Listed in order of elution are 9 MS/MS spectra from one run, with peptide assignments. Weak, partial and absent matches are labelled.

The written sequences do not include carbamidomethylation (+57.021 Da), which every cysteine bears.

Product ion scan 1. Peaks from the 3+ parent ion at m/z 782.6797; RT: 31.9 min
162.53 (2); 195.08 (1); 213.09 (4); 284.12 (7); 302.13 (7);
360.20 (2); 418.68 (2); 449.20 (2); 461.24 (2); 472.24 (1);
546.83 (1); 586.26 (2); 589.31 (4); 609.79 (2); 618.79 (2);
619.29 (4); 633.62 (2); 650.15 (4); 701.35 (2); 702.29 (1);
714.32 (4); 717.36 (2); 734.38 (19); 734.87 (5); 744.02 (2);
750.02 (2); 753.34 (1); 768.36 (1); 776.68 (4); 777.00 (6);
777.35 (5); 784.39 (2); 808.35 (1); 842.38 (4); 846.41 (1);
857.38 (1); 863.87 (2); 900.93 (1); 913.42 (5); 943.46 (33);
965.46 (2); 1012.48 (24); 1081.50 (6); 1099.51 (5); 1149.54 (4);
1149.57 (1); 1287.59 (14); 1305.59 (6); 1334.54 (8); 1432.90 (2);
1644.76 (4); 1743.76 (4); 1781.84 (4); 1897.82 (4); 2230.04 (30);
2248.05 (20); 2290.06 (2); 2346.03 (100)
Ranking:
1. [+42.0106]-STAFHQQAVHS[+79.9663]SPEQQTGQR (likely)
2. [+42.0106]-STAFHQQAVHSS[+79.9663]PEQQTGQR (unlikely)
The doubt is over which residue is modified.
Source protein: Actin-binding LIM protein 2 (LOC113056100, A0A6P6L3Y5); Position in protein: 2-21; Precursor neutral mass: 2345.017 Da
Peak identities (best match):
ion	m/z
b(2)-H2O	213.09
b(3)-H2O	284.12
b(3)	302.13
y(3)	360.20
b(4)	449.20
y(4)	461.24
y(8)^2	472.24
b(5)	586.26
y(5)	589.31
b(11)-H3PO4^2	609.79
y(11)-H3PO4^2	618.79
b(12)^2	702.29
b(6)	714.32
y(6)	717.36
prec-H3PO4^3	750.02
prec-H2O^3	776.68
prec-NH3^3	777.00
y(14)-NH3^2	808.35
b(7)	842.38
y(7)	846.41
b(8)	913.42
y(8)	943.46
b(9)	1012.48
y(10)-H3PO4	1099.51
b(10)	1149.54
b(12)-H3PO4	1305.59
y(11)	1334.54
y(15)-NH3	1743.76
y(16)	1897.82
prec	2346.03

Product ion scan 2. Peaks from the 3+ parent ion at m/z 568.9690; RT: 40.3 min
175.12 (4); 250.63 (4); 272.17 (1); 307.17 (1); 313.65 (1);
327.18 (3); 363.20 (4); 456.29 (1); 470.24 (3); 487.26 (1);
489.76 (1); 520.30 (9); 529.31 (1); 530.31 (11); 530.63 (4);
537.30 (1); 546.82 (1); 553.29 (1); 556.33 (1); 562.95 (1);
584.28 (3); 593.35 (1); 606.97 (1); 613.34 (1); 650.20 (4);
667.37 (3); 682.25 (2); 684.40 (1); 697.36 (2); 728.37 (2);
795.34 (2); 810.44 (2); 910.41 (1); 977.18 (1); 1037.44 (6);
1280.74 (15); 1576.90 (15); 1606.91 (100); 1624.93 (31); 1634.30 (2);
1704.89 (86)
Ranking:
1. RS[+79.9663]TQEILLQAGRPR (possible)
2. RST[+79.9663]QEILLQAGRPR (possible)
The doubt is over which residue is modified.
Precursor neutral mass: 1703.885 Da
Peak identities (best match):
ion	m/z
y(1)	175.12
y(2)	272.17
b(3)-H3PO4	327.18
y(5)	556.33
b(5)-H3PO4	584.28
y(6)-NH3	667.37
b(5)	682.25
y(6)	684.40
b(6)-H3PO4	697.36
b(6)	795.34
b(7)-H3PO4	810.44
y(11)	1280.74
prec	1704.89

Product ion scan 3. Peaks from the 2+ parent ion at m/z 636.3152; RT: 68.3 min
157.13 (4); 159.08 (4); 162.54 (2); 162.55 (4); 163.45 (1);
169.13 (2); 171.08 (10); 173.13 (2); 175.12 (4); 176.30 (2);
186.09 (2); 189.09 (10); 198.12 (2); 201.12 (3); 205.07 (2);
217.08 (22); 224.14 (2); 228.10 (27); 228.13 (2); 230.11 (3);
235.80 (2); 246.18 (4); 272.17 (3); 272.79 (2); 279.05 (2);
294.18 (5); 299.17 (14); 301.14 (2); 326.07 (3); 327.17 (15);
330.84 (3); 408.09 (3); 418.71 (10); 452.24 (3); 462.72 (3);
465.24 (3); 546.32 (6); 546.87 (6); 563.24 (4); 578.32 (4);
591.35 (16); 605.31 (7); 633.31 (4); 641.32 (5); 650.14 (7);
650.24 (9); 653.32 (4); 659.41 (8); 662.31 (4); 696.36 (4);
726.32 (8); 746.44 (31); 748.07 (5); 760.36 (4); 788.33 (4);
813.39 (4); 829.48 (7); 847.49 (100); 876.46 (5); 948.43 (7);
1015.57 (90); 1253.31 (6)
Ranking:
1. TGS[+79.9663]VTSLNSVVK (probable)
Modified residues: phosphorylation on S3; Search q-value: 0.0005; Precursor neutral mass: 1270.616 Da
Peak identities:
ion	m/z
b(2)	159.08
int. TS-H2O	171.08
int. VT-CO	173.13
int. TS	189.09
int. VT	201.12
b(3)-H3PO4	228.10
int. LN	228.13
y(2)	246.18
b(3)	326.07
b(4)-H3PO4	327.17
y(5)	546.32
y(6)	659.41
y(7)	746.44
y(8)-H2O	829.48
y(8)	847.49
y(10)-H3PO4	1015.57

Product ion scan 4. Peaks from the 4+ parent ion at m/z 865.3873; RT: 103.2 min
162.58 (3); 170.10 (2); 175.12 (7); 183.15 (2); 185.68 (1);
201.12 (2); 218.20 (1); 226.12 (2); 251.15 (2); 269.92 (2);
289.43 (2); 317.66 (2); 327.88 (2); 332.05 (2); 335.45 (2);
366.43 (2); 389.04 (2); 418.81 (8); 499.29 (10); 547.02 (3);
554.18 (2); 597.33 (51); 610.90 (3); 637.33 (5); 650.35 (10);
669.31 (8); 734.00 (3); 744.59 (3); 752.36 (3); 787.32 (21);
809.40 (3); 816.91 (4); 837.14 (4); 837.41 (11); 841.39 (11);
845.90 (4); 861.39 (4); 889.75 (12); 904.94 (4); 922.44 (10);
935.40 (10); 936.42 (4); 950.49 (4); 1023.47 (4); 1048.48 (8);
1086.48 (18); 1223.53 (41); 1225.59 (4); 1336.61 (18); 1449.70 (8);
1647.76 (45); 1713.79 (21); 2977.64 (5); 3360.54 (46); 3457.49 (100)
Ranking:
1. REEAEGDLGEHLIES[+79.9663]PGSSSHLLGNS[+79.9663]PPLDR (likely)
Precursor neutral mass: 3457.520 Da
Peak identities:
ion	m/z
y(1)	175.12
int. HL	251.15
y(5)	597.33
b(7)	787.32
y(8)-H3PO4	837.41
y(8)	935.40
y(9)-H3PO4	950.49
y(9)	1048.48
b(10)	1086.48
b(11)	1223.53
b(12)	1336.61
b(13)	1449.70
b(15)-H3PO4	1647.76
y(16)	1713.79

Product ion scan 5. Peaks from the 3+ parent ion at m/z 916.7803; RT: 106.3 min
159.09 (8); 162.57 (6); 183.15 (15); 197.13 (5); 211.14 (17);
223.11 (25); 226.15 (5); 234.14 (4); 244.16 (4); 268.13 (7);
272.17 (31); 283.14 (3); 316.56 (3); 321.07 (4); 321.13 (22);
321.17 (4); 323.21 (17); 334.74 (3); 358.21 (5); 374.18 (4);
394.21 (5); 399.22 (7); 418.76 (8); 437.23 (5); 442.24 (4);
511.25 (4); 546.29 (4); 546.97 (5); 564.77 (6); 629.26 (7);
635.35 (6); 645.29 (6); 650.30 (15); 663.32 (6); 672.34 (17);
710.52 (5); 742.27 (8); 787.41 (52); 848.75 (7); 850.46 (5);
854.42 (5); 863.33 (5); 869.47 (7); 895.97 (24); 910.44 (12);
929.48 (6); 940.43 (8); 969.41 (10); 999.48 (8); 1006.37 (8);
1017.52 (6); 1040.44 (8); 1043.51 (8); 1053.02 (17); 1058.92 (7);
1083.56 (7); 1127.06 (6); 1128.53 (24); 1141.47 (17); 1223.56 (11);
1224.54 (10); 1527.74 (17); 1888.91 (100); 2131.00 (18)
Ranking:
1. TSPLFANEPPKPSQITANLSDTS[+79.9663]PR (likely)
2. TSPLFANEPPKPSQITANLSDT[+79.9663]SPR (unlikely)
The doubt is over which residue is modified.
Source protein: Microtubule-associated protein (map4l, A0A6P6JT24); Position in protein: 161-185; Precursor neutral mass: 2747.319 Da
Peak identities (best match):
ion	m/z
b(3)-H2O	268.13
y(2)	272.17
int. PPK	323.21
int. PLF	358.21
b(4)	399.22
y(4)-H3PO4	442.24
b(5)	546.29
int. PPKPSQ	635.35
int. PLFANE	672.34
y(6)	742.27
y(17)-H3PO4^2	895.97
b(9)-NH3	940.43
y(8)	969.41
y(19)-H3PO4^2	1017.52
y(9)	1040.44
y(10)-H3PO4	1043.51
y(10)	1141.47
y(17)	1888.91

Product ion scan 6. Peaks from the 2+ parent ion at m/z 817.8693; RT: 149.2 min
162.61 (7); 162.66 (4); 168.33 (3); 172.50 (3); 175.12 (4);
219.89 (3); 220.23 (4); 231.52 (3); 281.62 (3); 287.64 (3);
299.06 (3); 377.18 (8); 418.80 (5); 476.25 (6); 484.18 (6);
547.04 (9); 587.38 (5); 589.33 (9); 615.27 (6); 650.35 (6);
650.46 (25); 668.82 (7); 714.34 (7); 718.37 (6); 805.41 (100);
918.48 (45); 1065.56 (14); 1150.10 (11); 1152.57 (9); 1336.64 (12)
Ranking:
1. VTS[+79.9663]DSFISELVSDR (probable)
Modified residues: phosphorylation on S3; Source protein: Tectonin beta-propeller repeat-containing protein 1 (LOC113111770, A0A6P6QH41); Position in protein: 443-456; Precursor neutral mass: 1633.724 Da
Peak identities:
ion	m/z
y(1)	175.12
y(3)	377.18
y(4)	476.25
y(5)	589.33
y(12)-H3PO4^2	668.82
y(6)	718.37
y(7)	805.41
y(8)	918.48
y(9)	1065.56
y(10)	1152.57
y(12)-H3PO4	1336.64

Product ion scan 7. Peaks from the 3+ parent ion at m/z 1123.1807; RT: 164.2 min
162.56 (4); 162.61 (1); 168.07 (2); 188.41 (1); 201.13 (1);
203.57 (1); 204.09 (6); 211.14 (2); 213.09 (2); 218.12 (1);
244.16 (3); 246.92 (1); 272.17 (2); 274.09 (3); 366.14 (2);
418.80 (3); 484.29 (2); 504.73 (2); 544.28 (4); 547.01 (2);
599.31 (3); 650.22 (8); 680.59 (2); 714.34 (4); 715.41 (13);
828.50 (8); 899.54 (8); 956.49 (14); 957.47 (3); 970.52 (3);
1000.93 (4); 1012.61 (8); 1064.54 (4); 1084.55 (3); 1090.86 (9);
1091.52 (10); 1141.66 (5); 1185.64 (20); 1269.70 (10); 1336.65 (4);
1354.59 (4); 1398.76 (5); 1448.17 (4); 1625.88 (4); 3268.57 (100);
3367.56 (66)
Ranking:
1. VRLDDDS[+79.9663]DEDGMKGEVQEGAELAIGLVEAAR (probable)
Modified residues: phosphorylation on S7; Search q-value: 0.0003; Source protein: Splicing factor, suppressor of white-apricot homolog (LOC113064107, A0A6P6M162); Position in protein: 587-617; Precursor neutral mass: 3366.520 Da
Peak identities:
ion	m/z
b(4)	484.29
b(5)	599.31
b(6)	714.34
y(7)	715.41
y(8)	828.50
y(9)	899.54
y(19)^2	970.52
b(18)-H3PO4^2	1000.93
y(10)	1012.61
y(21)^2	1064.54
y(11)	1141.66
y(13)	1269.70
y(14)	1398.76
y(16)	1625.88

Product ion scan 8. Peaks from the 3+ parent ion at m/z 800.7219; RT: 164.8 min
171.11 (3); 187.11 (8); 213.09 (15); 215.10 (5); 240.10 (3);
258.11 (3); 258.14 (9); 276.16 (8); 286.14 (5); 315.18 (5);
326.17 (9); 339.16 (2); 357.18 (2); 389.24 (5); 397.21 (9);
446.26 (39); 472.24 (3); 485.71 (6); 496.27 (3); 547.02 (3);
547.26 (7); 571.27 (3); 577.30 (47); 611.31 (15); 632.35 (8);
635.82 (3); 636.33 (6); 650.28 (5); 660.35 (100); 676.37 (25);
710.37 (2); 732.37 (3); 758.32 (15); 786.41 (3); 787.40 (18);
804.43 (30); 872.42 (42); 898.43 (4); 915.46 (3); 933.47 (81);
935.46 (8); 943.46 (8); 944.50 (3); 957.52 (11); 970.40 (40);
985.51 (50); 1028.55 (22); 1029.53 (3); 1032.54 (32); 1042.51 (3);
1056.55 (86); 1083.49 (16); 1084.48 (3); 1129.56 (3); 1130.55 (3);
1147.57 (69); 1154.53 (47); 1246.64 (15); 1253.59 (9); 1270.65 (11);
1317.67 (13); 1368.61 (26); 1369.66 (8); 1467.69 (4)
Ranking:
1. ASRYS[+79.9663]IPDLAVDVEQVMGLEK (probable)
2. AS[+79.9663]RYSIPDLAVDVEQVMGLEK (unlikely)
The doubt is over which residue is modified.
Modified residues: phosphorylation on S5; Precursor neutral mass: 2399.144 Da
Peak identities (best match):
ion	m/z
int. AV	171.11
int. VD-CO	187.11
int. PD	213.09
int. VD	215.10
int. EQ-H2O	240.10
int. EQ	258.11
y(2)-H2O	258.14
y(2)	276.16
int. AVD	286.14
b(3)	315.18
int. IPD	326.17
int. VEQ	357.18
y(3)	389.24
int. PDLA	397.21
y(4)	446.26
b(8)^2	485.71
int. PDLAV	496.27
b(5)-H3PO4	547.26
y(5)	577.30
int. PDLAVD	611.31
b(12)-H3PO4^2	635.82
b(6)-H3PO4	660.35
y(6)	676.37
b(6)	758.32
y(7)-H2O	786.41
y(7)-NH3	787.40
y(7)	804.43
y(8)-H2O	915.46
y(8)	933.47
b(8)	970.40
b(9)-H3PO4	985.51
y(9)	1032.54
b(10)-H3PO4	1056.55
b(9)	1083.49
y(10)-H2O	1129.56
y(10)-NH3	1130.55
y(10)	1147.57
b(10)	1154.53
y(11)	1246.64
b(11)	1253.59
b(12)-H3PO4	1270.65
y(12)	1317.67
b(12)	1368.61
b(13)	1467.69

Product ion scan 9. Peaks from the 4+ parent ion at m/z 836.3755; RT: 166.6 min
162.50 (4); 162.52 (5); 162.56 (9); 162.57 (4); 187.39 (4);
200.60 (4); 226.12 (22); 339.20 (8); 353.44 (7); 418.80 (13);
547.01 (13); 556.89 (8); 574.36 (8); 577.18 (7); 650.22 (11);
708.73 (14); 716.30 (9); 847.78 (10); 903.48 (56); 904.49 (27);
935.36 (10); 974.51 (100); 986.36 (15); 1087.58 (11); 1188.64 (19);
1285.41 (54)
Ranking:
1. HSHMS[+79.9663]SSGS[+79.9663]INMLESPQLATLADDVTAALAK (unlikely)
2. HS[+79.9663]HMSSSGS[+79.9663]INMLESPQLATLADDVTAALAK (unlikely)
3. HSHMSS[+79.9663]SGS[+79.9663]INMLESPQLATLADDVTAALAK (unlikely)
4. HSHMSSS[+79.9663]GS[+79.9663]INMLESPQLATLADDVTAALAK (unlikely)
The doubt is over which residue is modified.
Precursor neutral mass: 3341.473 Da
Peak identities (best match):
ion	m/z
int. PQ	226.12
int. PQL	339.20
b(9)^3	353.44
y(6)	574.36
b(10)-H2O^2	577.18
b(12)^2	708.73
y(9)	903.48
y(10)	974.51
y(12)	1188.64
b(11)	1285.41

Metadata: organism=Carassius carassius. Experimental condition: material: brain; extract: phosphopeptides (TiO2 enrichment). Peptides were produced with trypsin as the protease. Recorded on Q Exactive.